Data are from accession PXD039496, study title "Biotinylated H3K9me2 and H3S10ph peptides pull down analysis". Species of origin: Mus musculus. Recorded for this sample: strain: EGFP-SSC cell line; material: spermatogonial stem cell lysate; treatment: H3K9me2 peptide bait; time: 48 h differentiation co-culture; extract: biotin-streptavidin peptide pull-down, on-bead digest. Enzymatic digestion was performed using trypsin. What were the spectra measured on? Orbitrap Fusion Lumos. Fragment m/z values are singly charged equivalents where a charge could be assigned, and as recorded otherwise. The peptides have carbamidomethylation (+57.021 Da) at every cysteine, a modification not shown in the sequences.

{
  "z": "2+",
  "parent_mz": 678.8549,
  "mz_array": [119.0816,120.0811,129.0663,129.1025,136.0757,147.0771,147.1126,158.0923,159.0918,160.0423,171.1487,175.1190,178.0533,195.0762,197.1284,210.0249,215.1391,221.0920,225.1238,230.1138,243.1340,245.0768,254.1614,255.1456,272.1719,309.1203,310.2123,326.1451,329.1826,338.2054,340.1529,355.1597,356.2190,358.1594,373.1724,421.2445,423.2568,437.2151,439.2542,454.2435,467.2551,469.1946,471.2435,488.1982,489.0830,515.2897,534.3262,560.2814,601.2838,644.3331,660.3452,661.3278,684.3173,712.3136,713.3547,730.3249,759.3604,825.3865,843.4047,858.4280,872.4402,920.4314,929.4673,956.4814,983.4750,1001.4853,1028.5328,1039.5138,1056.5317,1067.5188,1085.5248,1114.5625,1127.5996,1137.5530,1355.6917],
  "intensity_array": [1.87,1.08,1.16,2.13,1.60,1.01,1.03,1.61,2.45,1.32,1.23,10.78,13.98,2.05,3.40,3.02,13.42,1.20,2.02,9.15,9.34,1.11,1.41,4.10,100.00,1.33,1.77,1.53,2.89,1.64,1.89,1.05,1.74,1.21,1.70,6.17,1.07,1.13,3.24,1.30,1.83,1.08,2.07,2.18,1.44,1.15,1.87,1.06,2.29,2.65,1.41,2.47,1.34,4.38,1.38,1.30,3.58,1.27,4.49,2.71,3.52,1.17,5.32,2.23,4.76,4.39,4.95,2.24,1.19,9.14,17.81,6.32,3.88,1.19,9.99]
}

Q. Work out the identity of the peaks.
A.
y2 272.17
b9 1085.52
a2 215.14
y1 175.12
b2 243.13
b9-H2O 1067.52
y9 1114.56
y8-H2O 983.48
y8 1001.49
y2-NH3 255.15
y6 759.36
y7 872.44
y5 644.33
internal-DEKD 488.20
internal-LT(+27.99)LD 471.24
b2-H2O 225.12
b4-H2O 467.26
b3 356.22
internal-DEK 373.17
b3-H2O 338.21
y1-NH3 158.09
y2-H2O 254.16
internal-T(+27.99)LD 358.16
y4 515.29
internal-DE 245.08
internal-DEK-H2O 355.16

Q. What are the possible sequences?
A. ELLT(+27.99)LDEKDPR (confidence 90%)